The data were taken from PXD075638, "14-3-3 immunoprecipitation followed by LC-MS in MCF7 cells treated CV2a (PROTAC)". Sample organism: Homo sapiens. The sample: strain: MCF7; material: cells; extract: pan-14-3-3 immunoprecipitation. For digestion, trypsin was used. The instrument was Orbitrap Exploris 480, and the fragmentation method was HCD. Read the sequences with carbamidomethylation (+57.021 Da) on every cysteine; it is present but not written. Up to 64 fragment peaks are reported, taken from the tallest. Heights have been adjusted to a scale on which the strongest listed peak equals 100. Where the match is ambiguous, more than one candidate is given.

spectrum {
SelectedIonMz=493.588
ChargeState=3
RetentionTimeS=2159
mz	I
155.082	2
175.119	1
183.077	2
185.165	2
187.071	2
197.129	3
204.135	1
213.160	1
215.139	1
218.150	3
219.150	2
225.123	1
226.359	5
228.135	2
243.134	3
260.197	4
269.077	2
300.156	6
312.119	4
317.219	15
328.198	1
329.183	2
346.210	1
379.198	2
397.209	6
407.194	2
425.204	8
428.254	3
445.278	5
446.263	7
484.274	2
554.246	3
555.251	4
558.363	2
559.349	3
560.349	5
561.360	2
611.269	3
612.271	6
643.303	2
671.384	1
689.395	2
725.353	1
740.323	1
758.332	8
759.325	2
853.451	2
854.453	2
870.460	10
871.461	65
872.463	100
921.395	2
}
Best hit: EREIDDYIVQAK
Estimated probability: 0.90
Mods: none | Molecular formula: C64H103N17O23 | Calculated mass: 1477.7413 Da | Explained intensity: 9% | Bond coverage: 6 of 11 | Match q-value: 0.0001 | Protein: Receptor expression-enhancing protein 3 (REEP3, Q6NUK4) | Protein positions: 100-111 | Organism: Homo sapiens | Measured neutral mass: 1477.742 Da | Stretches of unproven order: E1-D5, A11-K12
Peak annotations:
y2 218.150
y3-H2O 328.198
y3-NH3 329.183
y3 346.210
y4-NH3 428.254
y4 445.278
y5 558.363
b5 643.303
b6-H2O 740.323
b6 758.332
b7 921.395